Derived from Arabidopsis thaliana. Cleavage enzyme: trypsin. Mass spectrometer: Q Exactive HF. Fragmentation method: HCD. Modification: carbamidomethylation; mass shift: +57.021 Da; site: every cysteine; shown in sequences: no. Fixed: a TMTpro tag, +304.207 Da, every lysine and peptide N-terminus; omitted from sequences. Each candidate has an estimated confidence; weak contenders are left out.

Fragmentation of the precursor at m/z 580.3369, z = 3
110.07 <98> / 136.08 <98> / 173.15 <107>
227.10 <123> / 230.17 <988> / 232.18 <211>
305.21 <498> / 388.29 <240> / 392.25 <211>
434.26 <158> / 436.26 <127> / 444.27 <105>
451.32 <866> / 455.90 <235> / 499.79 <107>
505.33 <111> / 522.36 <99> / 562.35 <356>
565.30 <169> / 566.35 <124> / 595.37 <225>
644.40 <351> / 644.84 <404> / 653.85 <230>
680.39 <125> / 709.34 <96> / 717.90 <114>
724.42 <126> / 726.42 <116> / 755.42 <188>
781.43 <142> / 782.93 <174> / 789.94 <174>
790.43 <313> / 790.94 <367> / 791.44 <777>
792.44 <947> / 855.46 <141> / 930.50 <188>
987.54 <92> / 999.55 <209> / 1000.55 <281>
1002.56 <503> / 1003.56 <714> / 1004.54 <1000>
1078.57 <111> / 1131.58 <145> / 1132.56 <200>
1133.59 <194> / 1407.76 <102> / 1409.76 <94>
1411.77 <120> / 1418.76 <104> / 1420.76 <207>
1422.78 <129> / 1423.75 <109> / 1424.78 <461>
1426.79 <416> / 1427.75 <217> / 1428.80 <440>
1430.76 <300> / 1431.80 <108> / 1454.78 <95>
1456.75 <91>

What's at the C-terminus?
Residue: lysine (K).

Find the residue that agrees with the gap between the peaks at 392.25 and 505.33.
Subtraction gives 113.08, which matches the residue mass of leucine or isoleucine (L/I) (113.08).

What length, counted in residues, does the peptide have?
A total of 10 residues.

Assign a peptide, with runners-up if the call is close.
SIRPEATNDK
Certainty: 99%

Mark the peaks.
mz,ion
451.32,y1
566.35,y2
680.39,y3
781.43,y4
1078.57,y7
392.25,b1
505.33,b2
444.27,b5++
644.84,b9++
644.40,b3-NH3
305.21,intact tag

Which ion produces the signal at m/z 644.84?
The ion b9++ accounts for m/z 644.84: the first 9 residues (SIRPEATND), charge 2+.

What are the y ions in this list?
y1, y2, y3, y4 and y7.